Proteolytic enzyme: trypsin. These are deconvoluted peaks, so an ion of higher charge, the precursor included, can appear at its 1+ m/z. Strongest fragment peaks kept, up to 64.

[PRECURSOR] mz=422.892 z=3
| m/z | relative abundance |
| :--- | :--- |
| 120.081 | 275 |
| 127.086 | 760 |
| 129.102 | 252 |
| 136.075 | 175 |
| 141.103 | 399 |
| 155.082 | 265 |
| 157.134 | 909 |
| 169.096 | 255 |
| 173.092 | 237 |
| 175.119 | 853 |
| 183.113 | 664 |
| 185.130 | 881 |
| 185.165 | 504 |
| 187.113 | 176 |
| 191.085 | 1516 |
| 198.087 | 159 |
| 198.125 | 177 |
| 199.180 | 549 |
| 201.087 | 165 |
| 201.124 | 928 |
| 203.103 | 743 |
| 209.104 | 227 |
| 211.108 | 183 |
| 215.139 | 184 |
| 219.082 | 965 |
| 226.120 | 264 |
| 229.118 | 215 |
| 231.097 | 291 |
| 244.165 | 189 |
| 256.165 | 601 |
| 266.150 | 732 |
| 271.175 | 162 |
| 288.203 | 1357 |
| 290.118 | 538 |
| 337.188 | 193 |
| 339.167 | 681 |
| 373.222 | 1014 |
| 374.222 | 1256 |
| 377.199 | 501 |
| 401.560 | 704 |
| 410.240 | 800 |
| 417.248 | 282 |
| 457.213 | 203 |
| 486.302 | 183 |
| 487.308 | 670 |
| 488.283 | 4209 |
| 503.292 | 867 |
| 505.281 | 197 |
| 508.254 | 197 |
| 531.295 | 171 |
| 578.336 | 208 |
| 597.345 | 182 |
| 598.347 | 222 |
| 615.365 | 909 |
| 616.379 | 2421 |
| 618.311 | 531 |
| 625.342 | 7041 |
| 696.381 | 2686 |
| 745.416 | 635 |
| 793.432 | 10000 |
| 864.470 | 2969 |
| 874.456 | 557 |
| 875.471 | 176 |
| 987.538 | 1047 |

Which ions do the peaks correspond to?
internal AP-CO 141.103, b2-CH4SO 155.082, internal AL-CO 157.134, internal AP 169.096, internal AE-CO 173.092, y1 175.119, internal AL 185.130, a2 191.085, internal AE 201.087, internal AH 209.104, b2 219.082, b3-CH4SO 226.120, internal AAL 256.165, y2-NH3 271.175, y2 288.203, b3 290.118, precursor-CH4SO+++ 401.560, b5-CH4SO 410.240, y3 417.248, y4 488.283, y5 625.342, y6 696.381, y7 793.432, y8 864.470

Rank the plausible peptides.
M(+15.99)AALAPAHAELR
Assignment confidence: very strong

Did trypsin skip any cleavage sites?
None present.